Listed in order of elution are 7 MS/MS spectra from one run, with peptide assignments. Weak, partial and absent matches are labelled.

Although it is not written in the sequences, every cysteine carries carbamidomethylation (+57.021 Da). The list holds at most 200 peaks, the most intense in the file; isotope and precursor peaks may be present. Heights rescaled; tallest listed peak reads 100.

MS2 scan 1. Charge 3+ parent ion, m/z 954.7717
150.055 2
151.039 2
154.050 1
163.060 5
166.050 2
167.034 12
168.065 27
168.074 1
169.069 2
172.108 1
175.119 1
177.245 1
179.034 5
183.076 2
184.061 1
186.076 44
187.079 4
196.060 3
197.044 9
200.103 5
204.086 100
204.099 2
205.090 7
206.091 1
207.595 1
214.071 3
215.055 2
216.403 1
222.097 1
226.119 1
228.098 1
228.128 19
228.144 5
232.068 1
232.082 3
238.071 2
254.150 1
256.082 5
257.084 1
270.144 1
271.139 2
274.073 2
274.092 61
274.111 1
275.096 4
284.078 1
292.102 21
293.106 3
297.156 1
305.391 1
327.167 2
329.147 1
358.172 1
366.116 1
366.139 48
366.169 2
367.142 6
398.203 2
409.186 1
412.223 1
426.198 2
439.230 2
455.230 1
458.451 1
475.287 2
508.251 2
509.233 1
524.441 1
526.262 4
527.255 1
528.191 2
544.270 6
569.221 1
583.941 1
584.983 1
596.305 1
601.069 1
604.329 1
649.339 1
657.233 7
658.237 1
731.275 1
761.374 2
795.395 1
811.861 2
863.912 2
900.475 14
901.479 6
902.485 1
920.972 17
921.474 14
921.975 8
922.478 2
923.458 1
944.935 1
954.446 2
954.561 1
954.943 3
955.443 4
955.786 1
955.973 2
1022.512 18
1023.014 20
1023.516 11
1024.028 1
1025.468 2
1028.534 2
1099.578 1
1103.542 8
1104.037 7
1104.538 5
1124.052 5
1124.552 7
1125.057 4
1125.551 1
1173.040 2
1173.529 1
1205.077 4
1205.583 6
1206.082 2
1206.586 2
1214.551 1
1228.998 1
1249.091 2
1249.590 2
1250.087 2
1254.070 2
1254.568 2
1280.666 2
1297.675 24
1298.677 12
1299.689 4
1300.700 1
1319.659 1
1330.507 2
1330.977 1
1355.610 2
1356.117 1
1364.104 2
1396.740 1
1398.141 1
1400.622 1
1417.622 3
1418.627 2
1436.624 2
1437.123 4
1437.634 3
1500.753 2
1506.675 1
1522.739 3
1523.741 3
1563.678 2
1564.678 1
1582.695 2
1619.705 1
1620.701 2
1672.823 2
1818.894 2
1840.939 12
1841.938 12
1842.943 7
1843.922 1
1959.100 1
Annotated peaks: HexNAc-2H2O oxonium (168.07); HexNAc-2H2O oxonium iso1 (169.07); b2-NH3 (183.08); HexNAc-H2O oxonium (186.08); HexNAc-H2O oxonium iso1 (187.08); b2 (200.10); HexNAc oxonium (204.09); HexNAc oxonium iso1 (205.09); internal QP (226.12); internal PTA (270.14); b3 (271.14); NeuAc-H2O oxonium (274.09); NeuAc-H2O oxonium iso1 (275.10); NeuAc oxonium (292.10); NeuAc oxonium iso1 (293.11); internal AQP (297.16); internal QAE (329.15); b4 (358.17); HexHexNAc oxonium (366.14); HexHexNAc oxonium iso1 (367.14); internal PTAQ (398.20); internal PQAE (426.20); y5 (475.29); b6-H2O (526.26); Hex2HexNAc oxonium (528.19); b6 (544.27); y13++ (649.34); HexHexNAcNeuAc oxonium (657.23); HexHexNAcNeuAc oxonium iso1 (658.24); b9-H2O (795.40); y9 (900.48); y9 iso1 (901.48); y9 iso2 (902.49); Y0++ (920.97); Y0++ iso1 (921.47); Y0++ iso2 (921.98); Y0++ iso3 (922.48); Y1++ (1022.51); Y1++ iso1 (1023.01); Y1++ iso2 (1023.52); y10 (1028.53); y11 (1099.58); y13 (1297.68); y13 iso1 (1298.68); y13 iso2 (1299.69); y13 iso3 (1300.70); y14 (1396.74); Y0 (1840.94); Y0 iso1 (1841.94); Y0 iso2 (1842.94)
Putative peptide: AQASSVPTAQPQAEGSLAK plus O-linked sugar of composition HexNAc2Hex2NeuAc1 (+1021.360 Da), site not determined
Conf.: probable
Measured neutral mass: 2861.293 Da

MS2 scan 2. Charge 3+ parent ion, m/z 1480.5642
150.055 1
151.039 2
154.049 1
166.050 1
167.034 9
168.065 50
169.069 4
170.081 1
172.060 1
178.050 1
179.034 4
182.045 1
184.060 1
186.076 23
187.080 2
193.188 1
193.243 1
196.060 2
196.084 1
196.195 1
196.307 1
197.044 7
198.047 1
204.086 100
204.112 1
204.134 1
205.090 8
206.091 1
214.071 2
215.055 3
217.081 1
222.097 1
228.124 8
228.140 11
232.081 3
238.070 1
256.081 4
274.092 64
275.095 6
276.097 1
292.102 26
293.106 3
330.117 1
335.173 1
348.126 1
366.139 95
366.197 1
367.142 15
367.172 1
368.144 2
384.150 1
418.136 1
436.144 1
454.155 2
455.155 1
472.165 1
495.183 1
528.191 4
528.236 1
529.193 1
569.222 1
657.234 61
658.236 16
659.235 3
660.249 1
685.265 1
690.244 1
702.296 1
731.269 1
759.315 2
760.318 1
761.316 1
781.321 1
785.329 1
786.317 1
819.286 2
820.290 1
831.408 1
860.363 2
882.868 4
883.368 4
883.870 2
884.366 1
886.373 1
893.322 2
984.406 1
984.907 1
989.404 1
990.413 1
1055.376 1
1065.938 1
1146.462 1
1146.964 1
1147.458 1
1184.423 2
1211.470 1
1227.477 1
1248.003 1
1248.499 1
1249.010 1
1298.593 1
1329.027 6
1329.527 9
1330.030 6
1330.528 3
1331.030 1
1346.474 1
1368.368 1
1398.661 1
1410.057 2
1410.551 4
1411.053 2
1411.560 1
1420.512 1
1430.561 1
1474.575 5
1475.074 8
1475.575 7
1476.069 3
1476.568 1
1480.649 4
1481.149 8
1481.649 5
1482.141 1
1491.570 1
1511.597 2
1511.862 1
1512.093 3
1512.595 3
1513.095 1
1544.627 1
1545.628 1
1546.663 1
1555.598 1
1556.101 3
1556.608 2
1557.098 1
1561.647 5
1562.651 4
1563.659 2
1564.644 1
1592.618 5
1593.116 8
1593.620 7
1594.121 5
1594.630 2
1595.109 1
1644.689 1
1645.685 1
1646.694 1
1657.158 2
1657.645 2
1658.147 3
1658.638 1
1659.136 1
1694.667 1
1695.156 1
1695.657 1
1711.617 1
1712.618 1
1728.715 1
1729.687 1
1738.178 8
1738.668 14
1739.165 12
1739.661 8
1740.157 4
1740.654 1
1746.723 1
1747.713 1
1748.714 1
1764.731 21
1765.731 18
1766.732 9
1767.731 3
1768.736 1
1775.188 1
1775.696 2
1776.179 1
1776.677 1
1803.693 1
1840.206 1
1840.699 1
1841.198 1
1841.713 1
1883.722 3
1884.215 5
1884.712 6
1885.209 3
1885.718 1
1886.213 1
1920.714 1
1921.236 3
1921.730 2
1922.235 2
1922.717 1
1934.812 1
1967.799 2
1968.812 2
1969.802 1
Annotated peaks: HexNAc-2H2O oxonium (168.07); HexNAc-2H2O oxonium iso1 (169.07); HexNAc-H2O oxonium (186.08); HexNAc-H2O oxonium iso1 (187.08); HexNAc oxonium (204.09); y2 (204.13); HexNAc oxonium iso1 (205.09); HexNAc oxonium iso2 (206.09); internal SE (217.08); NeuAc-H2O oxonium (274.09); NeuAc-H2O oxonium iso1 (275.10); NeuAc-H2O oxonium iso2 (276.10); NeuAc oxonium (292.10); NeuAc oxonium iso1 (293.11); HexHexNAc oxonium (366.14); HexHexNAc oxonium iso1 (367.14); HexHexNAc oxonium iso2 (368.14); Hex2HexNAc oxonium (528.19); Hex2HexNAc oxonium iso1 (529.19); HexHexNAcNeuAc oxonium (657.23); HexHexNAcNeuAc oxonium iso1 (658.24); HexHexNAcNeuAc oxonium iso2 (659.24); y6 (759.32); y6 iso1 (760.32); y6 iso2 (761.32); y7 (860.36); Y1++ (882.87); Y1++ iso1 (883.37); Y1++ iso2 (883.87); Y1++ iso3 (884.37); Y2++ (984.41); Y2++ iso1 (984.91); Y4++ (1146.46); Y4++ iso1 (1146.96); Y4++ iso2 (1147.46); Y0 (1561.65); Y0 iso1 (1562.65); Y0 iso2 (1563.66); Y1 (1764.73); Y1 iso1 (1765.73); Y1 iso2 (1766.73); Y1 iso3 (1767.73); Y2 (1967.80); Y2 iso1 (1968.81); Y2 iso2 (1969.80)
Putative peptide: ISEENETTCYMGK plus an N-glycan near 2878 Da; its composition is open
Conf.: probable
Measured neutral mass: 4438.671 Da

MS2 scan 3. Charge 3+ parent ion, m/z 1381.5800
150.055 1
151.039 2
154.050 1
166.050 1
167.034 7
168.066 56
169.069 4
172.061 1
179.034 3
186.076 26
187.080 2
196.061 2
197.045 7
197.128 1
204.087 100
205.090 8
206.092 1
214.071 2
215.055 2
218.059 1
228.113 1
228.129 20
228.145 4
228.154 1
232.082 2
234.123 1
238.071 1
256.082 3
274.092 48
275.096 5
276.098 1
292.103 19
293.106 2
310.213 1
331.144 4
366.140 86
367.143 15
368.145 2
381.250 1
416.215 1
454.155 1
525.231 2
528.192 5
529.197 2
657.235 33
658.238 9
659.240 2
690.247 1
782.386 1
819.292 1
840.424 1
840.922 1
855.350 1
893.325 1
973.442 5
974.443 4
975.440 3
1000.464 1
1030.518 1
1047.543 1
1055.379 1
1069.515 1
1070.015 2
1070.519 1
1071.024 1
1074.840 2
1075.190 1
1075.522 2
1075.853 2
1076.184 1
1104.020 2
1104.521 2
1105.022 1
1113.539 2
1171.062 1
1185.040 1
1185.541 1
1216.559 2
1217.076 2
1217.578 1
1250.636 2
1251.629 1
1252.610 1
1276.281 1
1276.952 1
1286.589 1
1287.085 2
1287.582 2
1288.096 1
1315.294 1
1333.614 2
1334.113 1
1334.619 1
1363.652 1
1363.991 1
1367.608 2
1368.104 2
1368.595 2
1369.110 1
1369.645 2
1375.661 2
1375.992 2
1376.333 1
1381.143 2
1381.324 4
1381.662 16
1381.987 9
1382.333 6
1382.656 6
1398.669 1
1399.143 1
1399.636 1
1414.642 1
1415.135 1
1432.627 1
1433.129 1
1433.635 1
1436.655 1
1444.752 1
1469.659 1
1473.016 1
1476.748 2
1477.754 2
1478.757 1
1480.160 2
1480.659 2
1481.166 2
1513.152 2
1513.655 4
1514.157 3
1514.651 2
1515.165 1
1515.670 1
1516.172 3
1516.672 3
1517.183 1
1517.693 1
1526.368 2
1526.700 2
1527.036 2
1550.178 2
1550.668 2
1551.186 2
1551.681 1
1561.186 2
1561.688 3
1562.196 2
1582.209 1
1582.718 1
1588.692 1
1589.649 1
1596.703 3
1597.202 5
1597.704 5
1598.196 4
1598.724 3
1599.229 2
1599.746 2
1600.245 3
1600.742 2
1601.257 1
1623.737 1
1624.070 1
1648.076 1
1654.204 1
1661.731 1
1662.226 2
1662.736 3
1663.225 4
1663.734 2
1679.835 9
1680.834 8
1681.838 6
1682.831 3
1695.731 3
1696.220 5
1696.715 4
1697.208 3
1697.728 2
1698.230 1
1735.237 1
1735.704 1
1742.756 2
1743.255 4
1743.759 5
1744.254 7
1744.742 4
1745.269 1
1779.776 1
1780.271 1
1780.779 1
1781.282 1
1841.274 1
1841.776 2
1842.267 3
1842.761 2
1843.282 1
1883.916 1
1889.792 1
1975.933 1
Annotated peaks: no assignments
Putative peptide: no peptide assigned
Measured neutral mass: 4141.718 Da

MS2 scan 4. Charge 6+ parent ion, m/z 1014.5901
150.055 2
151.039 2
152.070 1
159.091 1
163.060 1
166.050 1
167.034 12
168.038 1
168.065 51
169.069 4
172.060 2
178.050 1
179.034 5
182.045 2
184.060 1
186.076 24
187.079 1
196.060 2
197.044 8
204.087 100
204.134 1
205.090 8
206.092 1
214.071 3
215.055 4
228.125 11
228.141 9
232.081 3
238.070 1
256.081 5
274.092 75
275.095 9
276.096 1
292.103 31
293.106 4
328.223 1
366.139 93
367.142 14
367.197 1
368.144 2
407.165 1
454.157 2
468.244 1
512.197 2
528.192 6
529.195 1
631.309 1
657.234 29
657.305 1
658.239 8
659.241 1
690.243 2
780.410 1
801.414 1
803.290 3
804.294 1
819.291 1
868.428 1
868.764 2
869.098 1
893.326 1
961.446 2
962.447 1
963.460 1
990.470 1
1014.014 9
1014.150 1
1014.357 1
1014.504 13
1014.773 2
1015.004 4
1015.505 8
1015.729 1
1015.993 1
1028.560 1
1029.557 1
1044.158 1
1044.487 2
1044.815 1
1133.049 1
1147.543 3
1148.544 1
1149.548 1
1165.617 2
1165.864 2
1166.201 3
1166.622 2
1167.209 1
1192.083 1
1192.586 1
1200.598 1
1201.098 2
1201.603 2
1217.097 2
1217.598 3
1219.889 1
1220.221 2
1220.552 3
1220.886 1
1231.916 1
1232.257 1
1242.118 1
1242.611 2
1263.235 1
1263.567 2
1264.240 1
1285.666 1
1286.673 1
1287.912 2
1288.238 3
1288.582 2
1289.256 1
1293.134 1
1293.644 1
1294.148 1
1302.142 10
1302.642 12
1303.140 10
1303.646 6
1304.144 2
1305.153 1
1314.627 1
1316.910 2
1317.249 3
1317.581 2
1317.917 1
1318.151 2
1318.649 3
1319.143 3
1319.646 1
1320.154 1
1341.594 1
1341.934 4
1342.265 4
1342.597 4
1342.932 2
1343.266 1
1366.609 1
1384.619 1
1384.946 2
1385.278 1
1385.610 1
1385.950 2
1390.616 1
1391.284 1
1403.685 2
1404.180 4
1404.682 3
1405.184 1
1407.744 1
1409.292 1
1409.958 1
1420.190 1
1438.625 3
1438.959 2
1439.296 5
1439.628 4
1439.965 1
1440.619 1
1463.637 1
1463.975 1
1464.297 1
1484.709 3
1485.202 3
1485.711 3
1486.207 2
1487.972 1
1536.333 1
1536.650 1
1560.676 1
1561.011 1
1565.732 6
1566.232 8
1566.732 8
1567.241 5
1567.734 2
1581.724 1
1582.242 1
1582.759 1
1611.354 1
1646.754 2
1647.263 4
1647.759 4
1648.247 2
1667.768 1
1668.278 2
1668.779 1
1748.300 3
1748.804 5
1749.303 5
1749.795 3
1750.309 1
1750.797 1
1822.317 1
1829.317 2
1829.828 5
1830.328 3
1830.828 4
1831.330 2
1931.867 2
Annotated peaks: no assignments
Putative peptide: unknown
Measured neutral mass: 6081.497 Da

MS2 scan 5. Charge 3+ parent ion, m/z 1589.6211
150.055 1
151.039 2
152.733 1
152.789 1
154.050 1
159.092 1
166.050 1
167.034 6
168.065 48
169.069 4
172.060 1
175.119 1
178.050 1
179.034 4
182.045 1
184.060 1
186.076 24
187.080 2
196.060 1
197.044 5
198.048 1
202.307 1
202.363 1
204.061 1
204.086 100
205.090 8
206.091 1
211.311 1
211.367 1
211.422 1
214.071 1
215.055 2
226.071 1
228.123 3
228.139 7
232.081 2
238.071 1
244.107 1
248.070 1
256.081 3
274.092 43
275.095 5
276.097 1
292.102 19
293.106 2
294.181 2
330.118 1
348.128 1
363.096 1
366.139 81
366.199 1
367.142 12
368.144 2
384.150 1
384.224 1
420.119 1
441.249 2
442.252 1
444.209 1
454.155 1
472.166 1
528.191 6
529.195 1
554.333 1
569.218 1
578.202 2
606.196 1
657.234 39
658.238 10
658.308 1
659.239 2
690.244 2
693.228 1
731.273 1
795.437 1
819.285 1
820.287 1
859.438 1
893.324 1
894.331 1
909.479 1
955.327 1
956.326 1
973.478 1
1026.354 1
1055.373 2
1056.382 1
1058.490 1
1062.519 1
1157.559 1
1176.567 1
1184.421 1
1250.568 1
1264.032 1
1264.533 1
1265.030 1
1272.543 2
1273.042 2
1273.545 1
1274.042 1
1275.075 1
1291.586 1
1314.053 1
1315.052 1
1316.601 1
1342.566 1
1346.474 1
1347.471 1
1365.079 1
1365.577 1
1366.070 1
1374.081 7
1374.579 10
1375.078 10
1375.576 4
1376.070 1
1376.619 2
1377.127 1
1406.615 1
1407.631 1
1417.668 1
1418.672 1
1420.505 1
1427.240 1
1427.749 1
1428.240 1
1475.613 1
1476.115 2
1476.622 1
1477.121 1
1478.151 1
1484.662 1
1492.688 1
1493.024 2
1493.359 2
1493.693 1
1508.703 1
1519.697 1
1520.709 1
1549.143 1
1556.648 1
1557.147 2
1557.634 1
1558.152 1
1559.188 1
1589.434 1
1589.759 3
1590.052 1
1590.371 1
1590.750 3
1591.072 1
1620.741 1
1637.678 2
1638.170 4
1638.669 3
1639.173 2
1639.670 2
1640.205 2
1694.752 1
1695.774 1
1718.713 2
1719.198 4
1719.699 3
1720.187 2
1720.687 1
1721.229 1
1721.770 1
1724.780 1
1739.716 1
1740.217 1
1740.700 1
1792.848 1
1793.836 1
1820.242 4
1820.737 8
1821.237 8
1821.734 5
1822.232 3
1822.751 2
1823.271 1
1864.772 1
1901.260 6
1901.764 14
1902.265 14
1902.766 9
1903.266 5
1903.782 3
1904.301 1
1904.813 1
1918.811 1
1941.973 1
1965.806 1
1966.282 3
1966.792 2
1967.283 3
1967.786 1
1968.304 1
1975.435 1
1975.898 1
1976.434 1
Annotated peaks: no assignments
Putative peptide: none found
Measured neutral mass: 4765.841 Da

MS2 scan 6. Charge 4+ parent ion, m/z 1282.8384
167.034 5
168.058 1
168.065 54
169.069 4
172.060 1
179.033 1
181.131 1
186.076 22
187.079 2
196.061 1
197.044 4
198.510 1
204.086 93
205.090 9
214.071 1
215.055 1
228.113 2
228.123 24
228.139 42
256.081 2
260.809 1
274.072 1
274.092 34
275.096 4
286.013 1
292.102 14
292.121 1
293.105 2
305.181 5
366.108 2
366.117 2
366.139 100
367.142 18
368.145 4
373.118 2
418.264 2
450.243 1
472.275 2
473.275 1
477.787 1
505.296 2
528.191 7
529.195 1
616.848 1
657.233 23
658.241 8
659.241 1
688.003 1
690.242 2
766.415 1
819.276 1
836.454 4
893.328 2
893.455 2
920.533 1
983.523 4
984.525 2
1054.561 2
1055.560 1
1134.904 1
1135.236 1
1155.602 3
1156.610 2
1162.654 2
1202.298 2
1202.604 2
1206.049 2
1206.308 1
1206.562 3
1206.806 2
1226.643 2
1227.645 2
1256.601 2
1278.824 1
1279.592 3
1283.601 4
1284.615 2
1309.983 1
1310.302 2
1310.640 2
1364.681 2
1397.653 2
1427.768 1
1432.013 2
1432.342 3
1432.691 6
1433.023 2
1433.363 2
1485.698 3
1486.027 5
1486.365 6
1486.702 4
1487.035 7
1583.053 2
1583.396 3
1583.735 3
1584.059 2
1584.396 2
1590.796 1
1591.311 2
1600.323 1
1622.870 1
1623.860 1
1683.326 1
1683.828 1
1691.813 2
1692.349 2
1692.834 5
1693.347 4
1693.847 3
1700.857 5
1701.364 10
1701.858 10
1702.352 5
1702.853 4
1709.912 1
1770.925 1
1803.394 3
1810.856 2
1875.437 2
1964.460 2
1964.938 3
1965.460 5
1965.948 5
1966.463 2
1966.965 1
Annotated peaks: HexNAc-2H2O oxonium (168.07); HexNAc-2H2O oxonium iso1 (169.07); HexNAc-H2O oxonium (186.08); HexNAc-H2O oxonium iso1 (187.08); HexNAc oxonium (204.09); HexNAc oxonium iso1 (205.09); y3 (305.18); HexHexNAc oxonium (366.14); HexHexNAc oxonium iso1 (367.14); HexHexNAc oxonium iso2 (368.15); y4 (418.26); b4 (450.24); y5 (505.30); Hex2HexNAc oxonium (528.19); Hex2HexNAc oxonium iso1 (529.20); y8 (836.45); y9 (983.52); y9 iso1 (984.53); y10 (1054.56); y10 iso1 (1055.56); y11 (1155.60); y11 iso1 (1156.61); y12 (1226.64); y12 iso1 (1227.65); Y4+++ (1309.98); y16 (1622.87); y16 iso1 (1623.86); Y1++ (1700.86); Y1++ iso1 (1701.36); Y1++ iso2 (1701.86); Y1++ iso3 (1702.35); y17 (1709.91); Y2+Fuc++ (1875.44); Y4++ (1964.46)
Putative peptide: QLAHQSNSTNIFFSPVSIATAFAM(+15.99)LSLGTK, glycosylated (about 1931 Da of glycan, composition uncertain)
Conf.: probable
Measured neutral mass: 5127.324 Da

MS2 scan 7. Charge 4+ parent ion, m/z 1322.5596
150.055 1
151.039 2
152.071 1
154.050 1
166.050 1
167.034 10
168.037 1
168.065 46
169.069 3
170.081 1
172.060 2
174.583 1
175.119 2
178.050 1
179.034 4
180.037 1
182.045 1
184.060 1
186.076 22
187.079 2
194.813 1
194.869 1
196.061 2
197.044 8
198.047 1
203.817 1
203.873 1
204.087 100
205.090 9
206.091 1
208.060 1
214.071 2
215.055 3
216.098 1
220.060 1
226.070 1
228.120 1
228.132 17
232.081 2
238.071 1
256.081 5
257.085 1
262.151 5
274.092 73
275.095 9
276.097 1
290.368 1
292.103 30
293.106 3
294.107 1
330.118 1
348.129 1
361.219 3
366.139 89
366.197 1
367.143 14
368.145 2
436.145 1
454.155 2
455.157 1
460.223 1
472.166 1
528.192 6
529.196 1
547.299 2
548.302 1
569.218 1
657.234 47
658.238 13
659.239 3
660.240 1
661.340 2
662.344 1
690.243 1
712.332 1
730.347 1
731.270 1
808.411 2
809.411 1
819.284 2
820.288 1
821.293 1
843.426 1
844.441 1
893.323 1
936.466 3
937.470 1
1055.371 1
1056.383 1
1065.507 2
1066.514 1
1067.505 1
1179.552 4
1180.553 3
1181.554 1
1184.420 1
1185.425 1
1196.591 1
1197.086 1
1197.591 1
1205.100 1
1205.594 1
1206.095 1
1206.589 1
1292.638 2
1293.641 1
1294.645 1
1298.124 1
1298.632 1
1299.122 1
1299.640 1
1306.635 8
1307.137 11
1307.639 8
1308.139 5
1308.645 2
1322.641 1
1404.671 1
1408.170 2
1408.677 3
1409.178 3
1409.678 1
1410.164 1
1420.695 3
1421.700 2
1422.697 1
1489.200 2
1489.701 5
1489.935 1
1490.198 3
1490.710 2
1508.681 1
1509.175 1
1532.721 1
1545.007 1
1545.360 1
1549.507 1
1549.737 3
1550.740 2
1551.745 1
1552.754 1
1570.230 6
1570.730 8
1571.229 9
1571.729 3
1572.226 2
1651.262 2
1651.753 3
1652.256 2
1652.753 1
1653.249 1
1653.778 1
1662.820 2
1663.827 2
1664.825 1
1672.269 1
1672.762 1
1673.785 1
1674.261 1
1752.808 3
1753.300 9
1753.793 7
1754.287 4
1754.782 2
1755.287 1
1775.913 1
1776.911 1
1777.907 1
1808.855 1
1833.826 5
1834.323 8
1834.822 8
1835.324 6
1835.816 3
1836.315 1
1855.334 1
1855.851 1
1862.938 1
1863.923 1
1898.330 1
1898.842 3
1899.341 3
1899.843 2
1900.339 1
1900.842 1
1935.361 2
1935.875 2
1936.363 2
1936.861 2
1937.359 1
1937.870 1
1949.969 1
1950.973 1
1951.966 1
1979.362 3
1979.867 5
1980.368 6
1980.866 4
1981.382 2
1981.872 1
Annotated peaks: HexNAc-2H2O oxonium (168.07); HexNAc-2H2O oxonium iso1 (169.07); y1 (175.12); HexNAc-H2O oxonium (186.08); HexNAc-H2O oxonium iso1 (187.08); HexNAc oxonium (204.09); HexNAc oxonium iso1 (205.09); HexNAc oxonium iso2 (206.09); internal NT (216.10); internal LN (228.13); y2 (262.15); NeuAc-H2O oxonium (274.09); NeuAc-H2O oxonium iso1 (275.10); NeuAc-H2O oxonium iso2 (276.10); NeuAc oxonium (292.10); NeuAc oxonium iso1 (293.11); NeuAc oxonium iso2 (294.11); y3 (361.22); HexHexNAc oxonium (366.14); HexHexNAc oxonium iso1 (367.14); HexHexNAc oxonium iso2 (368.15); Hex2HexNAc oxonium (528.19); Hex2HexNAc oxonium iso1 (529.20); y4 (547.30); y4 iso1 (548.30); HexHexNAcNeuAc oxonium (657.23); HexHexNAcNeuAc oxonium iso1 (658.24); HexHexNAcNeuAc oxonium iso2 (659.24); HexHexNAcNeuAc oxonium iso3 (660.24); y5 (661.34); y5 iso1 (662.34); y6 (808.41); y6 iso1 (809.41); y7 (936.47); y7 iso1 (937.47); y8 (1065.51); y8 iso1 (1066.51); y9 (1179.55); y9 iso1 (1180.55); y9 iso2 (1181.55); Y0++ (1205.10); Y0++ iso1 (1205.59); Y0++ iso2 (1206.10); Y0++ iso3 (1206.59); y10 (1292.64); y10 iso1 (1293.64); y10 iso2 (1294.65); Y1++ (1306.64); Y1++ iso1 (1307.14); Y1++ iso2 (1307.64); Y1++ iso3 (1308.14); Y2++ (1408.17); Y2++ iso1 (1408.68); Y2++ iso2 (1409.18); Y2++ iso3 (1409.68); y11 (1420.70); y11 iso1 (1421.70); y11 iso2 (1422.70); Y3++ (1489.20); Y3++ iso1 (1489.70); Y3++ iso2 (1490.20); Y3++ iso3 (1490.71); y12 (1549.74); y12 iso1 (1550.74); y12 iso2 (1551.75); y12 iso3 (1552.75); Y4++ (1570.23); Y4++ iso1 (1570.73); Y4++ iso2 (1571.23); Y4++ iso3 (1571.73); Y5++ (1651.26); Y5++ iso1 (1651.75); Y5++ iso2 (1652.26); Y5++ iso3 (1652.75); y13 (1662.82); y13 iso1 (1663.83); y13 iso2 (1664.83)
Putative peptide: MLNTSSLLEQLNEQFNWVSR carrying about 2878 Da of N-glycan of unsettled composition
Conf.: probable
Measured neutral mass: 5286.209 Da

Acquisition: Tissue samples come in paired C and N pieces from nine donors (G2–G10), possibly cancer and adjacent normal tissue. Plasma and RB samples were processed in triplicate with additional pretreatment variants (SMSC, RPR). Experimental condition: material: serum. The digest was prepared with trypsin. The experiment used HCD for fragmentation.